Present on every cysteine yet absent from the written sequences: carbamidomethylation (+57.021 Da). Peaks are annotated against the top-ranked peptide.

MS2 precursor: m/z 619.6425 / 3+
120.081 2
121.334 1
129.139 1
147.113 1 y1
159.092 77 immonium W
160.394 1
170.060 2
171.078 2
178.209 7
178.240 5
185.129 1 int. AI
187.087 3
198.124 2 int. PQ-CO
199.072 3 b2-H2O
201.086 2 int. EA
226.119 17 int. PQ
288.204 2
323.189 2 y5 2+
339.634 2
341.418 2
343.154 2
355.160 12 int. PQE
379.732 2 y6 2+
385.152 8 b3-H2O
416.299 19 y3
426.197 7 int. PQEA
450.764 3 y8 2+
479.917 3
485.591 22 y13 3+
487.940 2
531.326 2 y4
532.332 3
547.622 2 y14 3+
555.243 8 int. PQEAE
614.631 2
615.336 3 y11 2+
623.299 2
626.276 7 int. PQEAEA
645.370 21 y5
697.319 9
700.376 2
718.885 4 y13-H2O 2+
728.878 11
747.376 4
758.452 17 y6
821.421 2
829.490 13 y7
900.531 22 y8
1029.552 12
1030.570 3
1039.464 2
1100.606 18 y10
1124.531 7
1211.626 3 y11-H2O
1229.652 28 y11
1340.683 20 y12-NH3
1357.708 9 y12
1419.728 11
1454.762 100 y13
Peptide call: ESWPQEAEAAINDIRK, 0.99
Molecular formula: C80H125N23O28 | Calculated monoisotopic mass: 1855.9064 Da | Precursor error: -0.4 ppm | Bond coverage: 12 of 15 | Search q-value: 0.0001 | Protein: GSK3-beta interaction protein (LOC113492223, A0A7E5VAU1) | Residues: 9-24 | Organism: Trichoplusia ni

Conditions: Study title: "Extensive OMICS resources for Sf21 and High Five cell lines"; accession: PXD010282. Organisms in this study: Spodoptera frugiperda and Trichoplusia ni. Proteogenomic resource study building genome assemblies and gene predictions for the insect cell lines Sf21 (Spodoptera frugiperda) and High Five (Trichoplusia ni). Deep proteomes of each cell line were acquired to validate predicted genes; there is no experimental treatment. Sample conditions: strain: High Five; material: cells; extract: tryptic peptides, high pH reversed-phase prefractionated; method: MaxQuant Andromeda peak list, HCD FTMS. The peptides come from proteins digested with trypsin. The peak lists were processed by MaxQuant, which moves fragments of known charge to their 1+ m/z.